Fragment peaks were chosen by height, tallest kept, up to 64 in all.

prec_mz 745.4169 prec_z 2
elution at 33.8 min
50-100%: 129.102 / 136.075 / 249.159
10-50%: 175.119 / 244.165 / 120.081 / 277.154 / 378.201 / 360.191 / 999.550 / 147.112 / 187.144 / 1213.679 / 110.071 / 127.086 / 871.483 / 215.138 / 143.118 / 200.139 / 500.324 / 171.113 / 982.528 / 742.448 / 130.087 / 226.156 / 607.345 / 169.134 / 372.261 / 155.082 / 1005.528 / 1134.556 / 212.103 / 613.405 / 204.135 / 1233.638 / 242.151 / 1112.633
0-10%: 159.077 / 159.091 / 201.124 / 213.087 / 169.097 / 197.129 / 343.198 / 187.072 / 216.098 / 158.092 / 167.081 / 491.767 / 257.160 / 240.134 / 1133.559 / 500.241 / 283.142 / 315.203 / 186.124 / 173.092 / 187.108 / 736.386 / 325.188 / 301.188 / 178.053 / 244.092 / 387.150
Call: LYTIQEEIGAKPK (confidence 0.99)
Modified residues: none; Chemical formula: C68H112N16O21; Monoisotopic mass: 1488.8188 Da; Intensity explained: 69%
Marked peaks: 147.11 = y1+ | 244.17 = y2+ | 372.26 = y3+ | 500.32 = y5+ | 613.41 = y6+ | 742.45 = y7+ | 871.48 = y8+ | 999.55 = y9+ | 1112.63 = y10+ | 1213.68 = y11+ | 607.35 = y11++ | 277.15 = b2+ | 378.20 = b3+ | 129.10 = y1-H2O+ | 130.09 = y1-NH3+ | 226.16 = y2-H2O+ | 982.53 = y9-NH3+ | 491.77 = y9-NH3++ | 360.19 = b3-H2O+ | 249.16 = a2+ | 143.12 = IG-CO internal | 171.11 = IG internal | 187.14 = TI-CO internal | 197.13 = TI-H2O internal | 200.14 = AK internal | 215.14 = TI internal | 242.15 = IQ internal | 257.16 = GAK internal | 325.19 = TIQ-H2O internal | 343.20 = TIQ internal | 387.15 = QEE internal | 136.08 = imm. Y

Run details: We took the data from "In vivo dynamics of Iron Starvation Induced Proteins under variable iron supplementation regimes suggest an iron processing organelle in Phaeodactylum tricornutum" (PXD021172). The sample was obtained from Phaeodactylum tricornutum. Sample details: material: cells. Proteins were proteolysed with trypsin. Acquisition was done on Q Exactive Plus.